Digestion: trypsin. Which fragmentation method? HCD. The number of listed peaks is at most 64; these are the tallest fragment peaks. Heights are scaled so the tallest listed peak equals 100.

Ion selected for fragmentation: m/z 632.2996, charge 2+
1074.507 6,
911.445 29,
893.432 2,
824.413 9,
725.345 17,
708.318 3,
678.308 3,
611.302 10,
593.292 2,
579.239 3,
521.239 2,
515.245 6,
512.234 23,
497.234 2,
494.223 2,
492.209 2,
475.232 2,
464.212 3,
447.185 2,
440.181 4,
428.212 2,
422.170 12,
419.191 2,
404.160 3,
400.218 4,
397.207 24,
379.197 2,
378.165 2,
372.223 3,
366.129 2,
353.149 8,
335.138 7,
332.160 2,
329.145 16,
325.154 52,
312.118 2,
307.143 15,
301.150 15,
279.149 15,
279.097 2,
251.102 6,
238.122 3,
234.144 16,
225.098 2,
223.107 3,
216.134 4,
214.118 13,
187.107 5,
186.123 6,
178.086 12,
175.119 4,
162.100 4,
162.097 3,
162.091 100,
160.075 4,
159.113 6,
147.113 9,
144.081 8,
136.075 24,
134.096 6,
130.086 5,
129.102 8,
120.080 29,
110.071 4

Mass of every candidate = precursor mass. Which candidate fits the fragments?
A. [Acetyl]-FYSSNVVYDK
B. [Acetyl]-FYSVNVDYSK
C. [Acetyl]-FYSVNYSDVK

B, i.e. [Acetyl]-FYSVNVDYSK. Looking at matched b and y ions, we get 6 for A, 11 for B and 8 for C.

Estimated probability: 0.99
Fragment ions:
a1: 162.091
a2: 325.154
immonium F: 120.080
y8: 911.445
immonium Y: 136.075
y3: 397.207
y4: 512.234
y6: 725.345
y2: 234.144
int. NVD: 329.145
int. SVN: 301.150
int. VN: 214.118
b3-H2O: 422.170
y5: 611.302
y7: 824.413
y1: 147.113
b2: 353.149
y1-H2O: 129.102
b2-H2O: 335.138
int. VN-CO: 186.123
int. YS: 251.102
y9: 1074.507
int. SV-CO: 159.113
y1-NH3: 130.086
int. SV: 187.107
int. SVNV: 400.218
b3: 440.181
y2-H2O: 216.134
y6-NH3: 708.318
int. YSVN: 464.212
int. YS-CO: 223.107
int. VNVD: 428.212
y4-H2O: 494.223
int. DYS: 366.129
y8-H2O: 893.432
int. NVDY: 492.209
int. DY: 279.097
y3-H2O: 379.197
y5-H2O: 593.292
int. VDY: 378.165
b4-H2O: 521.239